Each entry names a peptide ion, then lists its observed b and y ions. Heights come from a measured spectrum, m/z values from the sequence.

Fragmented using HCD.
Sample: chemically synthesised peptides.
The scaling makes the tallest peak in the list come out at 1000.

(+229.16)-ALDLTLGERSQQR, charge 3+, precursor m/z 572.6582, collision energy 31
175.119,231 [y1]
337.688,231 [y5²⁺]
518.268,77 [y4]
529.318,615 [b3]
594.328,1000 [y10²⁺]
599.853,77 [b9²⁺]
642.402,154 [b4]
707.399,77 [b11²⁺]
708.384,154 [y12²⁺]
743.450,308 [b5]
771.428,385 [b12²⁺]

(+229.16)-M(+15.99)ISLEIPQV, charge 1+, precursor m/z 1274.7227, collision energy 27
343.198,50 [y3]
377.206,30 [b1]
490.290,50 [b2]
577.322,30 [b3]
690.406,70 [b4]
819.448,430 [b5]
932.532,1000 [b6]
1157.644,30 [b8]

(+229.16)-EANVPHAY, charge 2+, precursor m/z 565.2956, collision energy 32
182.081,50 [y1]
253.118,20 [y2]
359.213,20 [b1]
390.177,60 [y3]
430.250,20 [b2]
439.240,560 [b6²⁺]
474.759,210 [b7²⁺]
487.230,150 [y4]
544.293,400 [b3]
643.361,1000 [b4]
740.414,50 [b5]
877.473,20 [b6]

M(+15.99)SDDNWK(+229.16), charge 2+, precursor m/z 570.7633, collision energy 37
235.075,140 [b2]
350.102,40 [b3]
376.276,1000 [y1]
465.129,60 [b4]
562.355,390 [y2]
676.398,230 [y3]
791.425,190 [y4]
906.452,110 [y5]
993.484,70 [y6]

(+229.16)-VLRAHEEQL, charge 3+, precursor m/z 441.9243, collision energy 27
132.102,160 [y1]
260.160,20 [y2]
299.716,10 [b3²⁺]
329.239,10 [b1]
403.764,340 [b5²⁺]
468.285,370 [b6²⁺]
532.806,1000 [b7²⁺]
596.835,810 [b8²⁺]

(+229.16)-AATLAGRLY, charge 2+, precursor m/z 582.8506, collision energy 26
182.081,130 [y1]
295.165,130 [y2]
301.207,200 [b1]
372.244,140 [b2]
435.772,1000 [b7²⁺]
473.292,140 [b3]
492.314,250 [b8²⁺]
508.288,70 [y4]
579.325,140 [y5]
586.376,380 [b4]
657.413,290 [b5]
692.409,110 [y6]
714.435,110 [b6]
793.457,220 [y7]
864.494,380 [y8]

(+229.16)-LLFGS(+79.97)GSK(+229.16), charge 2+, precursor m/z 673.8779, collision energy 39
343.254,890 [b1]
376.276,1000 [y1]
456.338,430 [b2]
463.308,200 [y2]
520.329,220 [y3]
603.407,250 [b3]
660.428,100 [b4]